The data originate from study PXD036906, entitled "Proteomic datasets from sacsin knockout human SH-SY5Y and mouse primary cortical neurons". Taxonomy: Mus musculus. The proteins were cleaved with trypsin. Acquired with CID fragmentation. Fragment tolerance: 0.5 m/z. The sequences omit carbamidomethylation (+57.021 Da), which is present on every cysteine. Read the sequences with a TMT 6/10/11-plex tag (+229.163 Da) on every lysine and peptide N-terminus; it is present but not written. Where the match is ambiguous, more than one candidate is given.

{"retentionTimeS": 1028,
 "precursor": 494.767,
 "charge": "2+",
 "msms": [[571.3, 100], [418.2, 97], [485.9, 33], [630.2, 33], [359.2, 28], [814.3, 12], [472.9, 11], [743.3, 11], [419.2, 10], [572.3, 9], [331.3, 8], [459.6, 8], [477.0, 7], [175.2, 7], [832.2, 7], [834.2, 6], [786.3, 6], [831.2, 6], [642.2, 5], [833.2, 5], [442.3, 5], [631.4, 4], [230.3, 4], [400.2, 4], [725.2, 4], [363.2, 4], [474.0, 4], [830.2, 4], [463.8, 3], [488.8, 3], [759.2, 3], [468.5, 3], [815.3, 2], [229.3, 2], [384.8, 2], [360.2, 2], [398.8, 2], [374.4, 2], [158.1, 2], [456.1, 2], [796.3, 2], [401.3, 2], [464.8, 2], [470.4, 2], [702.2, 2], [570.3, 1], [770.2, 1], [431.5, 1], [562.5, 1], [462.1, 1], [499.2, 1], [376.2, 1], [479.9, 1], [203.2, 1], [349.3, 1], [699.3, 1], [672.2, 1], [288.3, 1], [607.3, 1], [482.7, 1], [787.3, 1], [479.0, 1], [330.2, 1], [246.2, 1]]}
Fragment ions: y1-NH3 158.1, y1 175.2, a1 331.3, b1 359.2, b1 13C 360.2, y4-H2O 400.2, y4 418.2, y4 13C 419.2, prec-H2O++ 485.9, b3 571.3, b3 13C 572.3, y6 630.2, y6 13C 631.4, b4 642.2, b5-H2O 725.2, b5 743.3, b6 814.3, b6 13C 815.3
Putative IDs: {"EPDATAR": "99%"}
Explained intensity: 74%; Backbone bonds with an ion: 5 of 6; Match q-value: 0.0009; Protein: CCA tRNA nucleotidyltransferase 1, mitochondrial (Trnt1, Q8K1J6); Position in protein: 355-361